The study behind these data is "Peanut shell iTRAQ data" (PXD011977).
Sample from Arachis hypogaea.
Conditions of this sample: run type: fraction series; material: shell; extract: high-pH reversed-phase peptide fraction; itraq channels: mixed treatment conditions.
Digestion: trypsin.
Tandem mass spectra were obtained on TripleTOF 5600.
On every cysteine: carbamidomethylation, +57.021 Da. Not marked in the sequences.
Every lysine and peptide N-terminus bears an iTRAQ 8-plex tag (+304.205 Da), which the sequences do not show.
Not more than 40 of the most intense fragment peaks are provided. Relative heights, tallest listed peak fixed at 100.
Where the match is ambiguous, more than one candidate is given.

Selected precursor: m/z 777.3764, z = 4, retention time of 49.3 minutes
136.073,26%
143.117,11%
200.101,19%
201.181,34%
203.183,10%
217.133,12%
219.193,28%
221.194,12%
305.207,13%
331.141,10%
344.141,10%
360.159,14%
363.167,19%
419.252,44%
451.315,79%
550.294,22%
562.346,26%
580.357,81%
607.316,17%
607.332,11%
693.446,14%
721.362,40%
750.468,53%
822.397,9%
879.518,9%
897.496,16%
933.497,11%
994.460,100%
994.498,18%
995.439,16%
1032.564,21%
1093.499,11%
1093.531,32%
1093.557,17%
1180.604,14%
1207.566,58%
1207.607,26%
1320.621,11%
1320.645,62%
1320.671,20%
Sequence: NMGNTGDVNLYAQMIDDAEGLEK
Posterior probability: 0.99
PTMs: only the fixed ones
Chemical formula: C117[13C]14H212N34[15N]2O46S2
Theoretical neutral mass: 3105.5208 Da
Explained intensity: 71%
Precursor neutral mass: 3105.476 Da
Order not fixed by the main ion series: G6-D7, Y11-I15, D16-A18
Assigned peaks: 994.460 is b7; 580.357 is y2; 451.315 is y1; 1320.645 is b10; 1207.566 is b9; 750.468 is y4; 419.252 is b1; 721.362 is b4; 1093.531 is b8; 136.073 is imm. Y; 562.346 is y2-H2O; 550.294 is b2; 200.101 is internal-AQ; 363.167 is internal-YAQ; 607.316 is b3; 693.446 is y3; 1180.604 is y8; 360.159 is internal-MID; 331.141 is internal-AQM; 879.518 is y5; 822.397 is b5